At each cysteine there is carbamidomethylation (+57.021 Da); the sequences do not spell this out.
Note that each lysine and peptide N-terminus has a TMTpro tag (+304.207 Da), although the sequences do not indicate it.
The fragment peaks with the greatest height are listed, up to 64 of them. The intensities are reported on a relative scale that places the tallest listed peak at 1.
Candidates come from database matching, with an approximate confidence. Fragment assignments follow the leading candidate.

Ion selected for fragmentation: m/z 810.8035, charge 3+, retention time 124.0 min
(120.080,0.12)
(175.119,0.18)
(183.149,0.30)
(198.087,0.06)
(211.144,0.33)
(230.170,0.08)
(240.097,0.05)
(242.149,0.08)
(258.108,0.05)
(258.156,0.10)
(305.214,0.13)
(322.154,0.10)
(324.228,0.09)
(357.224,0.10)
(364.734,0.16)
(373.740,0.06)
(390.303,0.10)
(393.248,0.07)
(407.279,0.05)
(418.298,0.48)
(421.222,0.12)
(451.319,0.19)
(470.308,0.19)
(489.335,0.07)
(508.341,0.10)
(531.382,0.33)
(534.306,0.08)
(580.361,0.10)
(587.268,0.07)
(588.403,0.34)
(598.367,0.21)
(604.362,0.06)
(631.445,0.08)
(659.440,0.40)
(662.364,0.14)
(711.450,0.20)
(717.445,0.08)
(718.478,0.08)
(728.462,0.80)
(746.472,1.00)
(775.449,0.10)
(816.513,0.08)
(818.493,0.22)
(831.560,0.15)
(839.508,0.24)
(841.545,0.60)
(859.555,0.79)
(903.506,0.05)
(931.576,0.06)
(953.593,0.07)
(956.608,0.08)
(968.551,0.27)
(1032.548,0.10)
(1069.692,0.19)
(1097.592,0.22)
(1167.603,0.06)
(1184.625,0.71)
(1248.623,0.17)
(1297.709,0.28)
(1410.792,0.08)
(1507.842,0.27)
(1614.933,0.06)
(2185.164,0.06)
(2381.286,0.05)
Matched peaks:
746.472,b5
728.462,b5-H2O
859.555,b6
1184.625,y10-CH4SO
841.545,b6-H2O
418.298,b1
659.440,b4
588.403,b3
211.144,LP internal
531.382,b2
183.149,LP-CO internal
1297.709,y11-CH4SO
968.551,y8-CH4SO
1507.842,y13-CH4SO
839.508,y7-CH4SO
1097.592,y9-CH4SO
598.367,y5-CH4SO
711.450,y6-CH4SO
470.308,y4-CH4SO
1069.692,b8
175.119,y1
1248.623,y10
831.560,a6
662.364,y5
305.214,intact tag
421.222,y3
357.224,y3-CH4SO
258.156,y2-CH4SO
1032.548,y8
322.154,y2
775.449,y6
390.303,a1
324.228,LPL internal
718.478,a5
534.306,y4
956.608,b7
631.445,a4
242.149,QL internal
1410.792,y12-CH4SO
258.108,EQ internal
903.506,y7
240.097,EQ-H2O internal
Hits: {"LLGASLPLLSEEQLQLVM[Oxidation]R": 0.99}
Modifications: oxidation on M18
Elemental formula: C102[13C]7H189N25[15N]2O32S
Error: -0.1 ppm
Intensity explained: 84%
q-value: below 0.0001
Protein: Myb-binding protein 1A (Mybbp1a, Q7TPV4)
Location: 306-324
Organism: Mus musculus
Residues whose order the peaks leave open: S10-E11

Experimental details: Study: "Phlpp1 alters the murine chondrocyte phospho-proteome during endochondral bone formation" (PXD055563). The specimen is from Mus musculus. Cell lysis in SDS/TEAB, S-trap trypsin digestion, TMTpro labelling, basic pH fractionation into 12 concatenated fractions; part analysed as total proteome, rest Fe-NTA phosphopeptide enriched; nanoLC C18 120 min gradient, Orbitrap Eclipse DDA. Experimental condition: material: chondrocytes; extract: total protein (unenriched); fraction: 05. Cleaved with trypsin.